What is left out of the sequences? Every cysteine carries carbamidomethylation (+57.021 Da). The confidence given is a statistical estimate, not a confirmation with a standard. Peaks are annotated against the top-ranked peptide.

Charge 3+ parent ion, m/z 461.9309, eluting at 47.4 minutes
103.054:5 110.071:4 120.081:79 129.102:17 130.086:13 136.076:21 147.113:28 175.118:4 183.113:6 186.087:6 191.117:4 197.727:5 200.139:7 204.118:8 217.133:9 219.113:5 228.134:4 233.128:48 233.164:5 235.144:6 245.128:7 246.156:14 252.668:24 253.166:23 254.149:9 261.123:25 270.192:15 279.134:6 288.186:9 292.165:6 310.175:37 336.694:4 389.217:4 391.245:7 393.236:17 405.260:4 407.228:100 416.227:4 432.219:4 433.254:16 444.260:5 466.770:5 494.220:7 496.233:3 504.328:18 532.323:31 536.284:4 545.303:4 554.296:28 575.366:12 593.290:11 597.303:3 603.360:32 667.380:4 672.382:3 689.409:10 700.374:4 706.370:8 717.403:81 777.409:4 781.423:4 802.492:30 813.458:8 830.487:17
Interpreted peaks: 147.11 is y1+; 310.18 is y2+; 407.23 is y3+; 204.12 is y3++; 554.30 is y4+; 667.38 is y5+; 781.42 is y6+; 270.19 is b2+; 433.25 is b3+; 217.13 is b3++; 532.32 is b4+; 603.36 is b5+; 717.40 is b6+; 830.49 is b7+; 129.10 is y1-H2O+; 130.09 is y1-NH3+; 292.17 is y2-H2O+; 389.22 is y3-H2O+; 536.28 is y4-H2O+; 253.17 is b2-NH3+; 416.23 is b3-NH3+; 700.37 is b6-NH3+; 813.46 is b7-NH3+; 405.26 is a3+; 504.33 is a4+; 575.37 is a5+; 689.41 is a6+; 802.49 is a7+; 186.09 is internal AN; 200.14 is internal NL-CO; 228.13 is internal NL; 233.13 is internal PY-CO; 245.13 is internal FP; 261.12 is internal PY; 120.08 is immonium F; 136.08 is immonium Y
Possible peptides: {"LRYVANLFPYK": 0.70, "LRYVANIFPYK": 0.25}
Mass alone cannot separate the I and L versions.
Measured neutral mass: 1382.771 Da

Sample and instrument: The material is from Homo sapiens. Conditions of this sample: strain: HEK293; material: cells; extract: total proteome; method: SILAC labelling; fraction: 13. Digest: trypsin. MS2 fragmentation method: HCD.